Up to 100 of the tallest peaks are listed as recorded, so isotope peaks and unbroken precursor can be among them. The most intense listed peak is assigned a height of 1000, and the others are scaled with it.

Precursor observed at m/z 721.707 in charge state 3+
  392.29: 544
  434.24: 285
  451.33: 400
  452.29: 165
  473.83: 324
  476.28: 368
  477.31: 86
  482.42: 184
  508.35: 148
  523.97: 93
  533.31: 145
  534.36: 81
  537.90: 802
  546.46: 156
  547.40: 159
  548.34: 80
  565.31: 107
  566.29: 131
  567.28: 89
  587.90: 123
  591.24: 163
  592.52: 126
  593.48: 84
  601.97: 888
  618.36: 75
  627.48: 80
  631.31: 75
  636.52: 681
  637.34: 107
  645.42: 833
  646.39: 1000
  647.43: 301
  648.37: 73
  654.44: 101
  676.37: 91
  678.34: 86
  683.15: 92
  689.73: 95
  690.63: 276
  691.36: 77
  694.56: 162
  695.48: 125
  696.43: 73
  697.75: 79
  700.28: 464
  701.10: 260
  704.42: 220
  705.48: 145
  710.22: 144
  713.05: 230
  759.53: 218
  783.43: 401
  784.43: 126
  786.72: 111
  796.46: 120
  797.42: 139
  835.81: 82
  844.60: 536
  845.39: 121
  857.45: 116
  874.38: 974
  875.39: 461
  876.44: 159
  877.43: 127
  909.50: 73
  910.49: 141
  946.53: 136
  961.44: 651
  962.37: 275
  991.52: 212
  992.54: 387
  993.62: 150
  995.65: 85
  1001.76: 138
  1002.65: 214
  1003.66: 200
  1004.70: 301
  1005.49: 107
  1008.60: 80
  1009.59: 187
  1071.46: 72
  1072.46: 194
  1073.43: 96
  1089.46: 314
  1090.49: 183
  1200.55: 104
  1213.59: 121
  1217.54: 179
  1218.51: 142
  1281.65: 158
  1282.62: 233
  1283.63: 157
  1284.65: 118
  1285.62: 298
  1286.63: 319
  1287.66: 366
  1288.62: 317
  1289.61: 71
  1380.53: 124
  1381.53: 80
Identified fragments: 476.28 y(4) | 591.24 y(5) | 874.38 y(8) | 961.44 y(9) | 1089.46 y(10) | 1217.54 y(11) | 1380.53 y(12) | 759.53 y(13)++ | 434.24 b(1) | 547.40 b(2) | 646.39 b(3) | 783.43 b(4) | 392.29 b(4)++ | 946.53 b(5) | 473.83 b(5)++ | 537.90 b(6)++ | 601.97 b(7)++ | 645.42 b(8)++ | 844.60 b(12)++ | 1071.46 y(10)-H2O | 1200.55 y(11)-NH3 | 636.52 b(8)-H2O++ | 618.36 a(3) | 477.31 y(4) isotope | 647.43 b(3) isotope | 784.43 b(4) isotope | 875.39 y(8) isotope | 962.37 y(9) isotope | 1090.49 y(10) isotope | 1218.51 y(11) isotope | 1381.53 y(12) isotope
Top candidate: (+304.21)-ELVHYQQSPGEDTSLR
Confidence: near certain, 99%
Other candidates: -
Chemical formula: C87[13C]7H148N24[15N]2O32
Source protein: Unconventional myosin-Vb (MYO5B, Q9ULV0)
Taxon: Homo sapiens
Residues whose order the peaks leave open: P9-E11, T13-R16

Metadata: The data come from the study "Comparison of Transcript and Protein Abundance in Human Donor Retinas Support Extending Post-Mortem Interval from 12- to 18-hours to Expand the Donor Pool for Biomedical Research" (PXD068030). The sample is from Homo sapiens. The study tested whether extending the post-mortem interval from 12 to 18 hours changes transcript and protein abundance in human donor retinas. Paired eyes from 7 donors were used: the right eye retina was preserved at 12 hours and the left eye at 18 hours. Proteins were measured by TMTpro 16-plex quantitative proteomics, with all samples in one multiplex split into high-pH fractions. Sample details: material: retina (macular punch inferior to fovea); mixed in multiplex: post-mortem interval 12 h and 18 h, 7 donors; fraction: high pH fraction 20% acetonitrile. The digestion used trypsin. Spectra were recorded on Orbitrap Eclipse using CID fragmentation. The fragment scans are low resolution (about ±0.5 m/z).